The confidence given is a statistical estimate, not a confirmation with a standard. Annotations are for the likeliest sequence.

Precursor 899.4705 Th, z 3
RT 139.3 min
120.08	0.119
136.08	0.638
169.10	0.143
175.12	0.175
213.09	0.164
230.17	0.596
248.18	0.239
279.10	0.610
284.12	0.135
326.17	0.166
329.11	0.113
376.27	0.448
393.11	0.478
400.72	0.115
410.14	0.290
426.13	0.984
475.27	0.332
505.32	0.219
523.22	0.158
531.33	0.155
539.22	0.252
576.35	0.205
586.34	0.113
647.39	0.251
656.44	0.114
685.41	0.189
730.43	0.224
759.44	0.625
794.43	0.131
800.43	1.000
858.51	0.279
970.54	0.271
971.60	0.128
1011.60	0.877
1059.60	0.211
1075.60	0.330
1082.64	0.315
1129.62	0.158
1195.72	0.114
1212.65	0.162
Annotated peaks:
175.12  y(1) +R
656.44  y(6)
1129.62  y(10)
475.27  b(3) +[TMT6plex]-GST
685.41  b(5) +PL
800.43  b(6) +D
970.54  b(8) +VA
1212.65  y(11)-CH4SO
326.17  int(PLD)
136.08  imm. Y
230.17  cleaved tag
ID: [TMT6plex]-GSTPLDVAYSSLM[Oxidation]ENTELALALR [probable, 90%]
PTMs: a TMT 6/10/11-plex tag on the N-terminus and oxidation on M13 | Calculated mass: 2695.3941 Da | Backbone bonds with an ion: 7 of 22 | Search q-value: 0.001 | Protein: Ryanodine receptor (RyR, Q24498) | Protein positions: 2357-2379 | Taxon: Drosophila melanogaster | Neutral mass: 2695.390 Da | Residues the ladder does not order: G1-T3, P4-L5, V7-A8, Y9-M13, E14-E17, L18-L22

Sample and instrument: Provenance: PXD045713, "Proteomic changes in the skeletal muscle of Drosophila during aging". The sample derives from Drosophila melanogaster. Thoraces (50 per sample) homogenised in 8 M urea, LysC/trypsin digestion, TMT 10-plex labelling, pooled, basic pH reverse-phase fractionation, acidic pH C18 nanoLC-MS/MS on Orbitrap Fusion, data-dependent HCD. Sample conditions: run type: fraction series; strain: w1118; material: thorax (skeletal muscle), male; mixed conditions: age 1 week and 8 weeks; fraction: 2. Peptides were produced with trypsin as the protease. Tandem mass spectra were obtained on Orbitrap Fusion by means of HCD fragmentation.